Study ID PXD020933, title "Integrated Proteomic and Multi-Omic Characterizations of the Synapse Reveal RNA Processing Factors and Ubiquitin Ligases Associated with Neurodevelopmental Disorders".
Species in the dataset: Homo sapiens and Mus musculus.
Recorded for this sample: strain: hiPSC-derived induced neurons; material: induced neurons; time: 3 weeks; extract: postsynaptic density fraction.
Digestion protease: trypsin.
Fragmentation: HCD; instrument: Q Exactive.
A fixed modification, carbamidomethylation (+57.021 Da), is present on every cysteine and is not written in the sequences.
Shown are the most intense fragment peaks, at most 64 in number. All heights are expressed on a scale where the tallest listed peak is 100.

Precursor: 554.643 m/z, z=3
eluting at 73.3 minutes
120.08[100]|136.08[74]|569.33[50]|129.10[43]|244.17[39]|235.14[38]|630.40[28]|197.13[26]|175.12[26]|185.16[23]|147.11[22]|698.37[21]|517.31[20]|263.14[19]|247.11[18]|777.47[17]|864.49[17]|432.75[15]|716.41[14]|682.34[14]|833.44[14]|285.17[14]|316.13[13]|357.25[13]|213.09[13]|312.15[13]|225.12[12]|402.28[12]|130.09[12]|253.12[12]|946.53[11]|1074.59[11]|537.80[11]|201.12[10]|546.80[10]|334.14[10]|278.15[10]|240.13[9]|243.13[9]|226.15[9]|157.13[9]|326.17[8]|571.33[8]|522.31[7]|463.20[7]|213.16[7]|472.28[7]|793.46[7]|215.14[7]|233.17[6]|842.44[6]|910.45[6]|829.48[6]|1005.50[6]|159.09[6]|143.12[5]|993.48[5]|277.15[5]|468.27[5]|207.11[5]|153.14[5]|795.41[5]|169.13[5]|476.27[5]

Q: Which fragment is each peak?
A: 147.11 [y1], 244.17 [y2], 357.25 [y3], 472.28 [y4], 569.33 [y5], 285.17 [y5(2+)], 829.48 [y7], 263.14 [b2], 833.44 [b7], 946.53 [b8], 129.10 [y1-H2O], 130.09 [y1-NH3], 226.15 [y2-H2O], 235.14 [a2], 213.09 [internal PD], 215.14 [internal LE-CO], 225.12 [internal LE-H2O], 243.13 [internal LE], 326.17 [internal PDL], 120.08 [immonium F], 136.08 [immonium Y]

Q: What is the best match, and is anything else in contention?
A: YVEKLEALFPDLPK
Reliability: secure, 99%

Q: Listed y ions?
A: y1, y2, y3, y4, y5 and y7.

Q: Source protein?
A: Exopolyphosphatase PRUNE1 (PRUNE1, Q86TP1, Homo sapiens), residues 197 to 210.

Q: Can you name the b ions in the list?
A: b2, b7 and b8.